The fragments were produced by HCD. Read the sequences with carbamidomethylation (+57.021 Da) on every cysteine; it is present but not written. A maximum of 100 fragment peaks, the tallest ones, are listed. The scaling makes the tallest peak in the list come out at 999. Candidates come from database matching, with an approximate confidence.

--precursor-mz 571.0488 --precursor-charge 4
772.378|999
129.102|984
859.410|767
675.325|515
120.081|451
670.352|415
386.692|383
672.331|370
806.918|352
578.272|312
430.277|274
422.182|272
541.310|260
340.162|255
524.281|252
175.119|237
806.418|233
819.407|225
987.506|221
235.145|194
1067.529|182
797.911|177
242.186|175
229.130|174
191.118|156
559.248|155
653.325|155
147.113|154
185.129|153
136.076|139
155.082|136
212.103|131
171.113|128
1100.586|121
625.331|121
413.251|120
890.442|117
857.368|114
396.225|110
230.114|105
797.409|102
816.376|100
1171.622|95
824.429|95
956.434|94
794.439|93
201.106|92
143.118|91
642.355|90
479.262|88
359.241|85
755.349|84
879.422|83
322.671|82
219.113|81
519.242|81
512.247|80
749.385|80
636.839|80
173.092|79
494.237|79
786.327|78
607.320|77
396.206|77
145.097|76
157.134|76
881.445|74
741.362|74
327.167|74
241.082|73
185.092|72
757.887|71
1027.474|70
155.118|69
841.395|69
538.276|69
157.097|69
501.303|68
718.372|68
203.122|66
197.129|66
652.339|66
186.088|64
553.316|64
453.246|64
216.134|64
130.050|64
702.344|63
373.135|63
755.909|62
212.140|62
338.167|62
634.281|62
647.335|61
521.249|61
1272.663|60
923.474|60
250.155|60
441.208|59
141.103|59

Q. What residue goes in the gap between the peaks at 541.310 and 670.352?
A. Here the gap is 129.042, a match for glutamate (E) with its residue mass of 129.043.

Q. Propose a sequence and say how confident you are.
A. KLGNQEPGGQTALKSPPGVCSR, probability 99%

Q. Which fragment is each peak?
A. internal-GV-CO at 129.102, b3-H2O(2+) at 141.103, internal-LG-CO at 143.118, internal-TA-CO at 145.097, internal-PG at 155.082, internal-GV at 157.097, internal-AL-CO at 157.134, internal-LG at 171.113, internal-TA at 173.092, y1 at 175.119, internal-SP at 185.092, internal-AL at 185.129, internal-GQ at 186.088, internal-PGG at 212.103, internal-KS at 216.134, internal-QT at 230.114, b2 at 242.186, b6-NH3(2+) at 327.167, y6(2+) at 338.167, internal-PGGQ at 340.162, y7(2+) at 386.692, b4-NH3 at 396.225, b4 at 413.251, y3 at 422.182, internal-PGGQT at 441.208, internal-PGGQTA at 512.247, y4 at 521.249, b5-NH3 at 524.281, b5 at 541.310, y5 at 578.272, y12(2+) at 636.839, a6 at 642.355, b6-H2O at 652.339, b6-NH3 at 653.325, b6 at 670.352, y6 at 675.325, y7-NH3 at 755.349, y15(2+) at 757.887, y7 at 772.378, y16-H2O(2+) at 797.409, y16-NH3(2+) at 797.911, y16(2+) at 806.418, y16(2+)+i at 806.918, b8 at 824.429, y8-H2O at 841.395, y8 at 859.410, b9 at 881.445, y9 at 987.506, y10 at 1100.586, y11 at 1171.622, y12 at 1272.663

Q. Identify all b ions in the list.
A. b2, b4, b5, b6, b8 and b9.

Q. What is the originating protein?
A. Alpha-2-antiplasmin (SERPINF2, P08697), residues 51 to 72.

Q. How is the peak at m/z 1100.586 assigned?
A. The signal at m/z 1100.586 corresponds to y10, namely the last 10 residues (LKSPPGVCSR), charge 1+.